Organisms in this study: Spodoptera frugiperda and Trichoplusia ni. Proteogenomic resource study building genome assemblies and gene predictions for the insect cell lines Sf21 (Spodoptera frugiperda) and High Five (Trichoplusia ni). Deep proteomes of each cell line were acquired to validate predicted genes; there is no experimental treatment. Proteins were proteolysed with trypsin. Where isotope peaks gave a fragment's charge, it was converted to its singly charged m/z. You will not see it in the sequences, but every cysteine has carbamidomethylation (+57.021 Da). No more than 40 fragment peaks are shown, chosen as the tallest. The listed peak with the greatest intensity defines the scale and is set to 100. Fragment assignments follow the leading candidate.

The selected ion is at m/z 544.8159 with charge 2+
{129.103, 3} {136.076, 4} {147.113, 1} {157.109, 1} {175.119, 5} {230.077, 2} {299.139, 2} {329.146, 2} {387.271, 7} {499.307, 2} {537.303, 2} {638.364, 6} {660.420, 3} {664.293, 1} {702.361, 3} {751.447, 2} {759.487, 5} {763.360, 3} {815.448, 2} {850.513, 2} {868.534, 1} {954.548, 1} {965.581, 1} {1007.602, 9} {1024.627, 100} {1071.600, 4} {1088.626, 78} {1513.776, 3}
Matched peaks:
mz,ion
175.119,y1
387.271,y3
702.361,b6
815.448,b7
157.109,y1-H2O
638.364,b6-CH4SO
751.447,b7-CH4SO
850.513,b8-CH4SO
1088.626,prec
Candidates:
* RLLGM(+15.99)DLVR, strong, 90%
PTMs: oxidation on M5; Formula: C46H85N15O13S; Monoisotopic mass: 1087.6172 Da; Precursor mass error: +0.0 ppm; Precursor neutral mass: 1087.617 Da